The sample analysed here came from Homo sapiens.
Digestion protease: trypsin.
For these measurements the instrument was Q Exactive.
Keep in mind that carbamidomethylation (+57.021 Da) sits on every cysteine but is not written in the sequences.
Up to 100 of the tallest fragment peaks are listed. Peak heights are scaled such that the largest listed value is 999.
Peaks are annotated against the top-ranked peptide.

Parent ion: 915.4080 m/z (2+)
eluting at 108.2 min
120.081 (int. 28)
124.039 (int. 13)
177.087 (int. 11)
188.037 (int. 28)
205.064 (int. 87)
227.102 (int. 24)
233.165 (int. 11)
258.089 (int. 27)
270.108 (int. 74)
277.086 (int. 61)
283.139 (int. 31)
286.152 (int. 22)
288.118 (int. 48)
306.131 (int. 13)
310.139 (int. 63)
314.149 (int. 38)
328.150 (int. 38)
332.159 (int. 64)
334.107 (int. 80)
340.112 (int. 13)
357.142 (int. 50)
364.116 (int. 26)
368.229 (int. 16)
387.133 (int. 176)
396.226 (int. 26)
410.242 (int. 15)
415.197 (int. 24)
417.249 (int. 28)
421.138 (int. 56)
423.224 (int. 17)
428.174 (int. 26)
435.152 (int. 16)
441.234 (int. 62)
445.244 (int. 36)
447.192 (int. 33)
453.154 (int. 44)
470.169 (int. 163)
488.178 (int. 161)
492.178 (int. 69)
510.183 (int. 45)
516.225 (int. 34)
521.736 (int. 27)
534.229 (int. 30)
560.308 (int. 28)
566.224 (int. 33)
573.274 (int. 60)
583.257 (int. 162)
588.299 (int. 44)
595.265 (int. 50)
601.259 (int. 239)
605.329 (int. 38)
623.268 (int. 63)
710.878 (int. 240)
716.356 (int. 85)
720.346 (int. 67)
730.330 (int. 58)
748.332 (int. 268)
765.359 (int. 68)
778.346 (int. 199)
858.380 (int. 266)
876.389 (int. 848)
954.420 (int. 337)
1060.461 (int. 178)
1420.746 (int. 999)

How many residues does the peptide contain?
16 residues long.

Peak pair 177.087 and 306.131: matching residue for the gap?
The observed gap, 129.044, agrees with the residue mass of glutamate (E), 129.043.

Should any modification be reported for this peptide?
Yes - oxidation on M13.

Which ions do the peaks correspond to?
y2+ +SA (177.087); y3+ +E (306.131); y5+ +GM[Oxidation] (510.183); y6+ +I (623.268); y9+ +PSF (954.420); b2+ +CP (258.089); b3+ +E (387.133); b4+ +T (488.178); b5+ +L (601.259); b6+ +F (748.332); b7+ +Q (876.389); b9+ +PS (1060.461); y3-H2O+ (288.118); y4-H2O+ (435.152); y5-H2O+ (492.178); b4-H2O+ (470.169); b5-H2O+ (583.257); b6-H2O+ (730.330); b7-H2O+ (858.380); int. GM[Oxidation] (205.064); int. PE (227.102); int. M[Oxidation]E (277.086); int. PET-H2O (310.139); int. PSF-H2O (314.149); int. PET (328.150); int. PSF (332.159); int. GM[Oxidation]E (334.107); int. M[Oxidation]ES (364.116); int. GM[Oxidation]ES (421.138); int. PETL (441.234); int. PSFI (445.244); int. IGM[Oxidation]E (447.192); int. PETLF (588.299); int. PETLFQ (716.356); imm. F (120.081)

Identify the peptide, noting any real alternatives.
CPETLFQPSFIGM[Oxidation]ESA, probability 0.99

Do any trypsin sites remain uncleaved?
Missed sites: 0.

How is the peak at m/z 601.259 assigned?
The m/z 601.259 peak is b5+, meaning the first 5 residues (CPETL), charge 1+.